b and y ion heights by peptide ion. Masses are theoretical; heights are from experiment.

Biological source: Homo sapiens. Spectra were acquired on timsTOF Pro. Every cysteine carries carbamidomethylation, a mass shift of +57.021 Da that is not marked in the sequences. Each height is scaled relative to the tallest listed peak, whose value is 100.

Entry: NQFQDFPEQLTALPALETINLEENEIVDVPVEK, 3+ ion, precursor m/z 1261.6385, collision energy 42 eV
390.177	54	b3+
472.277	100	y4+
571.309	52	y10++
571.345	55	y5+
633.263	35	b5+
686.372	46	y6+
780.331	55	b6+
785.440	14	y7+
813.915	60	y14++
985.502	38	y17++
1126.089	60	y20++
1134.485	24	b9+
1141.610	24	y10+
1182.631	5	y21++
1247.569	10	b10+
1268.673	31	y23++
1270.652	54	y11+
1325.215	52	y24++
1399.695	43	y12+
1419.654	29	b12+
1532.738	24	b13+

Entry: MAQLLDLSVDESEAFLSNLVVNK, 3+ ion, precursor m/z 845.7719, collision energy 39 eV
331.143	44	b3+
360.224	50	y3+
444.228	46	b4+
459.293	55	y4+
557.312	51	b5+
672.339	100	b6+
686.420	60	y6+
725.383	16	y13++
773.452	73	y7+
785.423	41	b7+
872.455	51	b8+
886.536	43	y8+
971.523	43	b9+
1033.604	22	y9+
1086.550	33	b10+
1104.641	29	y10+
1215.593	43	b11+
1233.684	35	y11+
1302.625	7	b12+
1320.716	43	y12+

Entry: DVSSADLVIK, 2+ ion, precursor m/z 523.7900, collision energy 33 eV
215.103	39	b2+
260.197	31	y2+
460.204	22	b5+
472.349	39	y4+
575.231	42	b6+
658.413	39	y6+
745.445	58	y7+
832.477	100	y8+

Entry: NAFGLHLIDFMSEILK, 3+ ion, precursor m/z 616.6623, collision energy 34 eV
260.197	73	y2+
333.156	61	b3+
373.281	68	y3+
502.324	100	y4+
589.356	96	y5+
640.320	53	b6+
673.363	75	y11++
720.396	68	y6+
753.404	20	b7+
758.416	77	y13++
831.950	47	y14++
867.464	61	y7+
867.468	98	y15++
981.515	42	b9+
982.491	19	y8+
1095.575	67	y9+
1208.660	38	y10+

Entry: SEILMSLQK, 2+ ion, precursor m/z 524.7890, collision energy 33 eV
330.166	28	b3+
388.255	100	y3+
475.287	17	y4+
606.328	40	y5+
719.412	79	y6+
832.496	50	y7+

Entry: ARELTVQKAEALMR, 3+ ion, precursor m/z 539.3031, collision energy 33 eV
357.188	37	b3+
419.243	30	y3+
470.272	31	b4+
490.281	48	y4+
499.293	61	b9++
571.320	68	b5+
619.323	36	y5+
670.388	24	b6+
690.360	100	y6+
798.447	41	b7+
818.455	37	y7+
926.542	24	b8+
946.514	11	y8+

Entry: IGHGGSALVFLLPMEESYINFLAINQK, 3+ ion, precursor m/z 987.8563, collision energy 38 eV
389.214	49	y3+
470.256	69	b10++
502.298	35	y4+
526.798	84	b11++
580.284	48	b7+
583.340	100	b12++
686.420	31	y6+
693.368	40	b8+
792.436	48	b9+
833.488	85	y7+
898.948	84	y15++
939.505	40	b10+
947.531	35	y8+
955.490	26	y16++
1052.589	49	b11+
1060.615	34	y9+
1065.040	58	b20++
1138.575	20	b21++
1165.673	29	b12+
1195.117	51	b22++

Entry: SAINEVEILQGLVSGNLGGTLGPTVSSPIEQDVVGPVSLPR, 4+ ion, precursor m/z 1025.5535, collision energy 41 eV
272.172	76	y2+
515.246	21	b5+
668.409	24	y6+
725.430	37	y7+
753.420	40	y14++
796.936	41	y15++
824.499	100	y8+
840.452	35	y16++
856.441	27	b8+
1017.547	36	y20++
1097.584	26	b10+
1154.605	44	b11+

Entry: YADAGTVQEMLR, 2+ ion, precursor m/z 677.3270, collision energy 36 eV
350.135	61	b3+
419.243	64	y3+
421.172	100	b4+
478.193	81	b5+
548.286	89	y4+
676.345	55	y5+
678.309	80	b7+
775.413	58	y6+
876.461	46	y7+
933.482	58	y8+
1119.546	49	y10+

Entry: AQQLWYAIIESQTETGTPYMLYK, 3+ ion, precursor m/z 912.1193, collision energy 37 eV
423.260	42	y3+
627.325	46	b5+
716.345	100	y12++
790.388	41	b6+
814.417	62	y6+
861.425	49	b7+
880.924	38	y15++
915.464	78	y7+
974.509	79	b8+
1073.534	39	y9+
1202.576	66	y10+
1303.624	52	y11+
1303.668	43	b11+